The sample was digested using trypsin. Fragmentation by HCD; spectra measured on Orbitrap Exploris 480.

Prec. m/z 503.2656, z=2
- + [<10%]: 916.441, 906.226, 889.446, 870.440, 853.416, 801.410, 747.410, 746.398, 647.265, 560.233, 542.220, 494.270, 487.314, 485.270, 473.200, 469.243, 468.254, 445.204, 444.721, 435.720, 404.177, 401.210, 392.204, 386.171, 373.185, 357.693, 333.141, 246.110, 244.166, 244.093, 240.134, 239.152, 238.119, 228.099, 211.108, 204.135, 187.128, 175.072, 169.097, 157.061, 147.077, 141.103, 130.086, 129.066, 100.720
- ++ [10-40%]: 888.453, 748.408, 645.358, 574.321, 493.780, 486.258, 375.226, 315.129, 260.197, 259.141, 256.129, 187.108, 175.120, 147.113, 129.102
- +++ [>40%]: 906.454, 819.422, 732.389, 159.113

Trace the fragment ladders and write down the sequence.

Precursor m/z = 503.2656, charge = 2+, neutral mass = 1004.517 Da.

The y ions, taken from the C-terminus, build up from water plus a proton (19.018):
y1 147.113: +128.095 = K
y2 260.197: +113.084 = L/I
y3 375.226: +115.029 = D
y5 574.321: +199.095 = perhaps A + Q (order unknown)
y6 645.358: +71.037 = A
y7 732.389: +87.031 = S
y8 819.422: +87.033 = S
y9 906.454: +87.032 = S
From the end of the y ladder to the whole peptide (MH+): 99.07 = V

What the steps support is VSSSA<199.095>DLK; they leave the rest open. Mass does not tell L from I, so L stands for either.

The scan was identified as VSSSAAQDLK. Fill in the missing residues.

- AQ: calculated 199.096, observed 199.095
Total: 1004.514 Da calculated, 1004.517 Da from the precursor.

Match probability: 99%
Fragment annotation: 129.102 is y1-H2O; 130.086 is y1-NH3; 147.077 is int. SS-CO; 147.113 is y1; 157.061 is int. SS-H2O; 159.113 is a2; 169.097 is b2-H2O; 175.072 is int. SS; 187.108 is b2; 228.099 is int. SSA-H2O; 244.093 is int. QD; 246.110 is int. SSA; 256.129 is b3-H2O; 260.197 is y2; 315.129 is int. AQD; 333.141 is int. SSSA; 357.693 is y7-H2O++; 375.226 is y3; 386.171 is int. AAQD; 401.210 is y8-H2O++; 444.721 is y9-H2O++; 485.270 is y4-H2O; 486.258 is y4-NH3; 574.321 is y5; 645.358 is y6; 732.389 is y7; 801.410 is y8-H2O; 819.422 is y8; 906.454 is y9